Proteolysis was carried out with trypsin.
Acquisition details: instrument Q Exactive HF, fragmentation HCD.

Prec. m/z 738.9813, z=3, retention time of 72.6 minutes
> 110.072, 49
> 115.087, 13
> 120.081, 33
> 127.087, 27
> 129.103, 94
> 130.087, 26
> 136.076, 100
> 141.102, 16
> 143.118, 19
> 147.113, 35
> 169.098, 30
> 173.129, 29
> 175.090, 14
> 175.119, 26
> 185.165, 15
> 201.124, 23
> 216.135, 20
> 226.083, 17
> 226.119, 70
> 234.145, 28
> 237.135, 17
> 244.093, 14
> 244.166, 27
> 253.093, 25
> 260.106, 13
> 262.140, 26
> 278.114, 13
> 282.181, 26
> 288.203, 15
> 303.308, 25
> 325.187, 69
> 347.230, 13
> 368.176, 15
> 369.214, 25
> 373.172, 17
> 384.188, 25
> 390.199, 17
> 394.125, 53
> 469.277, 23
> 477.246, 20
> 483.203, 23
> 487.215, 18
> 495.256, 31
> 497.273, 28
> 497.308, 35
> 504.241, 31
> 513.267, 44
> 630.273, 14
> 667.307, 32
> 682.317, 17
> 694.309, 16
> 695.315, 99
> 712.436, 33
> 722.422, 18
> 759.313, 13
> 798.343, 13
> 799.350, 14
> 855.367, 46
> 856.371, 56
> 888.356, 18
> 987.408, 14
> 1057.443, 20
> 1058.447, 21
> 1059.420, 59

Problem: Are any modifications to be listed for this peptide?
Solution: None to report.

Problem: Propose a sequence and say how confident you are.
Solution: MVHDFEEGGGVAMGMYNQDK - very high

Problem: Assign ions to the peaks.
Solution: imm Y 136.076, y_1-18 129.103, b_10 1059.420, imm H 110.072, y_7 855.367, y_1 147.113, imm F 120.081, y_5 667.307, y_4 504.241, y_2 262.140, y_1-17 130.087, b_4 483.203, y_9 13C 1058.447, y_9 1057.443, b_7 888.356, y_4-17 487.215, int. EGG-18 226.083, y_3-17 373.172, y_3 390.199, b_3 368.176, int. EGG 244.093, b_5 630.273, int. AMG 260.106, b_6 759.313, y_6 798.343

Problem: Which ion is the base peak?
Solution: The signal at m/z 136.076 is annotated imm Y: the immonium ion of tyrosine.

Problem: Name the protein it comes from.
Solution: Isocitrate dehydrogenase [NADP] cytoplasmic (Idh1, O88844), residues 168 to 187.

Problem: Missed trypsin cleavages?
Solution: No missed sites.